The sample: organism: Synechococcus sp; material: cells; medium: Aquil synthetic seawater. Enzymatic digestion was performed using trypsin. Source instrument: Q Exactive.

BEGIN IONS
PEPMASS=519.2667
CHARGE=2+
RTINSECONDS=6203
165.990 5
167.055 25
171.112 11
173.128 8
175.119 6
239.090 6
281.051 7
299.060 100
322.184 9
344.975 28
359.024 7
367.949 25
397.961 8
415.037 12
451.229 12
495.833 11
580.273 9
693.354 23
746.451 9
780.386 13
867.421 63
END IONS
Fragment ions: [(171.112, "b2"), (175.119, "y1"), (322.184, "y2"), (451.229, "y3"), (580.273, "y4"), (693.354, "y5"), (780.386, "y6"), (867.421, "y7")]
Putative peptide: GISSLEEFR
Est. probability: 99%
Chemical formula: C45H72N12O16; Monoisotopic mass: 1036.5189 Da; Precursor error: -0.1 ppm; Share of listed intensity explained: 37%; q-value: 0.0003; Measured neutral mass: 1036.519 Da